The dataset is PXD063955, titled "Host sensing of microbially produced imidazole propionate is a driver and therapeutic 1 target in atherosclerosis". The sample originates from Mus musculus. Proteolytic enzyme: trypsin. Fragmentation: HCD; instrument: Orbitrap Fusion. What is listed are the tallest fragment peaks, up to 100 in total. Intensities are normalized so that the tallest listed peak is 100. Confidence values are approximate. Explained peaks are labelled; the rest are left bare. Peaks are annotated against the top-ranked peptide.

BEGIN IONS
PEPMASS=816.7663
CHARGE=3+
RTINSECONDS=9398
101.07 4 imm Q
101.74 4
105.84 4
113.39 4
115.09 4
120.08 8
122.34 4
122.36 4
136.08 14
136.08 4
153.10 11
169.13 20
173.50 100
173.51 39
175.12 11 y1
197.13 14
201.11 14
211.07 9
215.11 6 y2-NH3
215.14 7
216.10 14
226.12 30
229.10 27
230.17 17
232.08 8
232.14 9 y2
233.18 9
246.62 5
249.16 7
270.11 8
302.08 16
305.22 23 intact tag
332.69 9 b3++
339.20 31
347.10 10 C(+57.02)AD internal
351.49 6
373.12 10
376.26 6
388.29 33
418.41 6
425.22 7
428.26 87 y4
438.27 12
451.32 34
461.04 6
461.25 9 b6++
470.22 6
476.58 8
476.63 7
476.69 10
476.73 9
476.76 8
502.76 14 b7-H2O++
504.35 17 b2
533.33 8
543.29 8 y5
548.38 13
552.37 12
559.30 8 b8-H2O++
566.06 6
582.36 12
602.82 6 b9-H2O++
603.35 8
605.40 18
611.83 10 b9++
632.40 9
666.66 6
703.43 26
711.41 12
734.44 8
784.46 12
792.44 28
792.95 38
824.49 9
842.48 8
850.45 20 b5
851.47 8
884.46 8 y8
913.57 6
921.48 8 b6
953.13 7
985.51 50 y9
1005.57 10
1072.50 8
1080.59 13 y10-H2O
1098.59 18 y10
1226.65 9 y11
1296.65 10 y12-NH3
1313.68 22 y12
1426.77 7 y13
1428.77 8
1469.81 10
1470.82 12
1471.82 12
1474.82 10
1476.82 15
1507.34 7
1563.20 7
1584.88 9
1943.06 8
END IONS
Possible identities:
1. K(+304.21)AC(+57.02)ADATLSQITNNIDPVGR (prob. 0.75)
2. (+304.21)-KAC(+57.02)ADATLSQITNNIDPVGR (prob. 0.25)
Too few site-determining ions to place the modification firmly.